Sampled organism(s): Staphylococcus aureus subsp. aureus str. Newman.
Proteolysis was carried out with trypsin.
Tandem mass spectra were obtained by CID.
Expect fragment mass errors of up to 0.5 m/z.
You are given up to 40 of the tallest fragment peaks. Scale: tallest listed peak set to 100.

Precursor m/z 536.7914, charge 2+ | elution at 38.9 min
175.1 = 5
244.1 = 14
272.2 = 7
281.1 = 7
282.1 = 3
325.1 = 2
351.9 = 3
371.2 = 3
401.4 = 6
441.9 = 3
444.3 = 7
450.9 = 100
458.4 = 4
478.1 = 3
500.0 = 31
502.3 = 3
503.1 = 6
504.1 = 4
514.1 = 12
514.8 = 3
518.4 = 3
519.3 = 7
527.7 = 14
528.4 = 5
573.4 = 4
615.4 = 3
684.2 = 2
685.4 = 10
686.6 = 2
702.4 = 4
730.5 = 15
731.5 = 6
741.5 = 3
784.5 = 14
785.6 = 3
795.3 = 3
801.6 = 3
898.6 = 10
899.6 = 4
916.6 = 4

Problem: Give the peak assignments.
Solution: 175.1 is y1, 444.3 is y3, 573.4 is y4, 702.4 is y5, 351.9 is y5++, 801.6 is y6, 401.4 is y6++, 450.9 is y7++, 272.2 is b2, 371.2 is b3, 898.6 is b7, 685.4 is y5-NH3, 784.5 is y6-NH3, 244.1 is a2, 527.7 is parent-H2O++, 686.6 is y5-NH3 iso1, 785.6 is y6-NH3 iso1, 899.6 is b7 iso1

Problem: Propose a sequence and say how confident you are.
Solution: [Carbamidomethyl]-DVVEEIRR
Certainty: high, 85%
Alternative assignments: -